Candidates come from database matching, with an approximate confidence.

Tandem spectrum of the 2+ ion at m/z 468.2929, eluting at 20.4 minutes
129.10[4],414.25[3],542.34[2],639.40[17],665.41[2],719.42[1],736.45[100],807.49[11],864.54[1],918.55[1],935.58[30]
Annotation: y4 (414.25), y5 (542.34), y6 (639.40), y7 (736.45), y8 (807.49), y7-NH3 (719.42), prec (935.58)
Best candidate: KAPPKPARA
Assignment confidence: 99%
Calculated monoisotopic mass: 934.5712 Da; Precursor error: +0.0 ppm; Bond coverage: 5 of 8; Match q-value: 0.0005; Source protein: Nucleolar and coiled-body phosphoprotein 1 (NOLC1, Q14978); Protein positions: 197-205; Protein's organism: Homo sapiens

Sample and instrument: Organism: Homo sapiens. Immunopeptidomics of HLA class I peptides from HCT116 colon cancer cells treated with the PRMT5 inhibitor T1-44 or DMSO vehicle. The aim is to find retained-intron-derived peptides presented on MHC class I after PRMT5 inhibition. Recorded for this sample: strain: HCT116; material: colon cancer cells. Protease treatment was omitted before the peptides were measured. Instrument for these spectra: Orbitrap Fusion Lumos.